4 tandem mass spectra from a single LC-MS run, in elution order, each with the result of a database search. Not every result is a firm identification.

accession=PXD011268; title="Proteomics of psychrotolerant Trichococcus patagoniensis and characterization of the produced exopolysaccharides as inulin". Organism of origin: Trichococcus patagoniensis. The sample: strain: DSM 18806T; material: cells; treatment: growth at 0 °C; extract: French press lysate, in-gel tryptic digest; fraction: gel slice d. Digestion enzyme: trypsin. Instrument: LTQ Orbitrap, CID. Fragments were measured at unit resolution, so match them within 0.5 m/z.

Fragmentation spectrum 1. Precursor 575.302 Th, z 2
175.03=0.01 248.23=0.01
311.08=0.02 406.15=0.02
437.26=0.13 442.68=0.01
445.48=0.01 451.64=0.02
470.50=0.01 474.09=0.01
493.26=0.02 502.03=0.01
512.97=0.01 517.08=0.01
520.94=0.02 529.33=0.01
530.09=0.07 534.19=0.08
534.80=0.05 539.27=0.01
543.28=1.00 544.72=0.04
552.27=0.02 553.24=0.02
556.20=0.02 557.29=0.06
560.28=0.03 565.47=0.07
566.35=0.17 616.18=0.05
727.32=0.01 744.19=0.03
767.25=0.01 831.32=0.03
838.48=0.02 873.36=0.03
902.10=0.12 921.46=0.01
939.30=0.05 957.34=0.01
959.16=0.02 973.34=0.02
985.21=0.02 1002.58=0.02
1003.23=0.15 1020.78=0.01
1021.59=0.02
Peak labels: 616.18 (y6) | 873.36 (y8 +TR) | 437.26 (y8²⁺) | 534.19 (b4) | 744.19 (b6 +PL) | 831.32 (b7 +S) | 902.10 (b8 +A) | 1003.23 (b9 +T) | 566.35 (precursor-H2O²⁺)
Best match: M(+15.99)ETRPLSATK (confidence 0.99)
From protein: Small ribosomal subunit protein uS17 (rpsQ, A0A2T5IP95) | Taxon: Trichococcus patagoniensis | Neutral mass: 1148.589 Da

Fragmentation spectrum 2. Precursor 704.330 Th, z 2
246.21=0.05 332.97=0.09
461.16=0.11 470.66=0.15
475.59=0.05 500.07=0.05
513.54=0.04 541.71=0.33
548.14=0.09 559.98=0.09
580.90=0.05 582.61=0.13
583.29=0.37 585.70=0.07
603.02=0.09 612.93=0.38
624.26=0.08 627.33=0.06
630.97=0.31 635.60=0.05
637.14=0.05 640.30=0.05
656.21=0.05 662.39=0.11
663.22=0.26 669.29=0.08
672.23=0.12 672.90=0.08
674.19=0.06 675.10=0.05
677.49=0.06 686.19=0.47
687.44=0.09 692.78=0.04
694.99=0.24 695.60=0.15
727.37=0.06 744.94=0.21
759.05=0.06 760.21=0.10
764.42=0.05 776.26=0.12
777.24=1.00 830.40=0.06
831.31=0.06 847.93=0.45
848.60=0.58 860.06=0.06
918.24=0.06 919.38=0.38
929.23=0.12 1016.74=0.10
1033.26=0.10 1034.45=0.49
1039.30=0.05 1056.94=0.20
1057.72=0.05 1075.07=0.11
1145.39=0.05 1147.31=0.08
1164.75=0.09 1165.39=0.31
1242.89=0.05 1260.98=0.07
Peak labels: 246.21 (y2 +VK) | 332.97 (y3 +S) | 461.16 (y5 +GA) | 548.14 (y6 +S) | 663.22 (y7 +N(+0.98)) | 777.24 (y8 +N) | 848.60 (y9 +A) | 919.38 (y10 +A) | 1034.45 (y11 +D) | 1165.39 (y12 +M) | 583.29 (y12²⁺) | 559.98 (b5) | 630.97 (b6 +A) | 860.06 (b8 +NN(+0.98)) | 1075.07 (b11 +SGA) | 760.21 (y8-NH3) | 830.40 (y9-H2O) | 831.31 (y9-NH3) | 1147.31 (y12-H2O) | 727.37 (b7-H2O) | 929.23 (b9-H2O) | 1145.39 (b12-NH3) | 603.02 (a6) | 694.99 (precursor-H2O²⁺)
Best match: EIMDAANN(+0.98)SGASVK (confidence 0.95)
From protein: Small ribosomal subunit protein uS7 (rpsG, A0A2T5IPA7) | Taxon: Trichococcus patagoniensis | Neutral mass: 1406.645 Da

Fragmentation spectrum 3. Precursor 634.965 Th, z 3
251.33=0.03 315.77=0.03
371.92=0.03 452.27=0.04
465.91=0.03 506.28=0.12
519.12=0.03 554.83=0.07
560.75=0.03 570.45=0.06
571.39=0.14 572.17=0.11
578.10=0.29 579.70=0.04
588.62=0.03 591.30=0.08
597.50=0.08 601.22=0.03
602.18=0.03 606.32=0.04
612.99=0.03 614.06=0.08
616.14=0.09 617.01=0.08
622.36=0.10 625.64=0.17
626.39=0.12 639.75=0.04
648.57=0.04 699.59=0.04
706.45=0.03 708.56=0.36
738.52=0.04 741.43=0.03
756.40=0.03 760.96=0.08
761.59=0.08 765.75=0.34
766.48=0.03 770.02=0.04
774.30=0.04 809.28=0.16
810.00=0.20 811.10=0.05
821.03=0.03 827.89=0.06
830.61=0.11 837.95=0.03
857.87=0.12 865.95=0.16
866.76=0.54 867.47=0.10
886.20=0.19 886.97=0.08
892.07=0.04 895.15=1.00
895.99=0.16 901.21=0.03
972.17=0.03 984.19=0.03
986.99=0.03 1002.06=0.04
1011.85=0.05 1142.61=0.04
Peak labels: 506.28 (y8²⁺) | 708.56 (y11²⁺ +FQE) | 765.75 (y12²⁺ +D) | 809.28 (y13²⁺ +S) | 866.76 (y14²⁺ +N(+0.98)) | 895.15 (y15²⁺ +G) | 597.50 (y15³⁺) | 1142.61 (b10) | 857.87 (y14-H2O²⁺)
Best match: IGN(+0.98)SDFQEIHPC(+57.02)ESLR (confidence 0.45); else IGNSDFQ(+0.98)EIHPC(+57.02)ESLR (confidence 0.35); else IGNSDFQEIHPC(+57.02)ESLR selected as M+1 (confidence 0.15)
From protein: Uncharacterized protein (C8U37_10779, A0A2T5ILL4) | Taxon: Trichococcus patagoniensis | Neutral mass: 1901.873 Da

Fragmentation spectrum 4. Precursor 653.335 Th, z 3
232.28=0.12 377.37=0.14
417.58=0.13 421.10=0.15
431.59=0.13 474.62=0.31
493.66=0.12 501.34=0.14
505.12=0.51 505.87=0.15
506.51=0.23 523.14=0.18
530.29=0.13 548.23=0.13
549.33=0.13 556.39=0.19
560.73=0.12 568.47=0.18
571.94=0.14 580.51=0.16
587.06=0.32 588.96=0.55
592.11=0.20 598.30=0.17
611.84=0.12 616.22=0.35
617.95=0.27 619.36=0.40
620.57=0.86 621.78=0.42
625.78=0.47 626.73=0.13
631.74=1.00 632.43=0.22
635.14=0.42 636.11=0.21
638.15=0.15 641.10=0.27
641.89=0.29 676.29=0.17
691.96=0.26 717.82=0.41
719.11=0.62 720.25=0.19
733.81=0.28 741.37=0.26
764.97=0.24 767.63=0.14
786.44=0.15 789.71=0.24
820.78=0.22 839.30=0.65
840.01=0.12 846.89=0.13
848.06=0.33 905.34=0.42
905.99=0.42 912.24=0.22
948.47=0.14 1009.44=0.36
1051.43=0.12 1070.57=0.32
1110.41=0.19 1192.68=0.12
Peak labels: 505.12 (y4) | 912.24 (y7 +FFI) | 1009.44 (y8 +P) | 1110.41 (y9 +T) | 676.29 (y11²⁺ +IK) | 733.81 (y12²⁺ +N) | 848.06 (y14²⁺ +TQ) | 905.34 (y15²⁺ +D) | 719.11 (b6) | 948.47 (b8 +KT) | 474.62 (b8²⁺) | 523.14 (b9²⁺ +P) | 905.99 (b15²⁺) | 717.82 (b12-H2O²⁺) | 720.25 (b6 iso1)
Best match: M(+15.99)DTQNIKTPFFIFNPK selected as M+1 (confidence 0.90)
From protein: Triosephosphate isomerase (C8U37_11143, A0A2T5IJF8) | Taxon: Trichococcus patagoniensis | Neutral mass: 1956.983 Da (M+1 peak)